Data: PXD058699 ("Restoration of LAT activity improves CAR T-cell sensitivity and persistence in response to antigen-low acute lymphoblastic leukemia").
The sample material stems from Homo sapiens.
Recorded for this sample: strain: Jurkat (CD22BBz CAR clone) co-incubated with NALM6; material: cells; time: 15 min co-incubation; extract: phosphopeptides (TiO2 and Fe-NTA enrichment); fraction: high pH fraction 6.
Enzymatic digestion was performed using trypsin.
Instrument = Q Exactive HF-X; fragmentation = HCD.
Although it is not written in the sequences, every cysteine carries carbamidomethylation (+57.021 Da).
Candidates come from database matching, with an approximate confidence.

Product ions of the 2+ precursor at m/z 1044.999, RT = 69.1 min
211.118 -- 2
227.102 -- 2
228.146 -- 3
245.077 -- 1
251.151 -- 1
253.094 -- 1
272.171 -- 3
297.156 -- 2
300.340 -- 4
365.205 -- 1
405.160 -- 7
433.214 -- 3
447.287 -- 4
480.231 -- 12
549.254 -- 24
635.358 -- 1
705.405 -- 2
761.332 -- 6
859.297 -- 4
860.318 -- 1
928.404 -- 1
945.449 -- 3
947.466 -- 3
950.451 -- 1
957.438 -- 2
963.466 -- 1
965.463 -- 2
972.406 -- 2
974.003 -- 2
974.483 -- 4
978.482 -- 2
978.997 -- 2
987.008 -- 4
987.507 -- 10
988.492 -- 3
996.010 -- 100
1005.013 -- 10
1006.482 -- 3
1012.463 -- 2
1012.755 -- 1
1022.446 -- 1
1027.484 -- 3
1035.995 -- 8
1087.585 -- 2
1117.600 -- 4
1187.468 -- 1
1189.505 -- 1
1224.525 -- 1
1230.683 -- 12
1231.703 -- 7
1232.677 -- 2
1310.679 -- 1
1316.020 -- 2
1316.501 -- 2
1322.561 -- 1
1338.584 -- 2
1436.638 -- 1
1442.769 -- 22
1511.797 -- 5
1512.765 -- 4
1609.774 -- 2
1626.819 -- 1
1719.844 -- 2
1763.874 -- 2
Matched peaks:
m/z 211.12: b2-NH3
m/z 228.15: b2
m/z 253.09: int. HD
m/z 272.17: y2
m/z 365.21: b3
m/z 480.23: b4
m/z 549.25: b5-H3PO4
m/z 635.36: y5
m/z 761.33: b7-H3PO4
m/z 945.45: b9-H3PO4
m/z 972.41: b8
m/z 996.01: p-H3PO4++
m/z 1036.00: p-H2O++
m/z 1117.60: y10
m/z 1230.68: y11
m/z 1436.64: b13-H2O
m/z 1442.77: y13
m/z 1511.80: y14-H3PO4
m/z 1609.77: y14
m/z 1626.82: y15-H3PO4
m/z 1719.84: b16-H3PO4
m/z 1763.87: y16-H3PO4
Peptide call: ARHDS[Phospho]PDLAPNVTYSLPR
Confidence in the match: 99%
PTMs: phosphorylation on S5
Monoisotopic mass: 2087.9790 Da
Share of listed intensity explained: 65%
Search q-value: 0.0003
Source protein: BUD13 homolog (BUD13, Q9BRD0)
Species: Homo sapiens
Observed mass: 2087.983 Da
Residues the ladder does not order: A1-R2, P6-D7, A9-T13, Y14-L16, P17-R18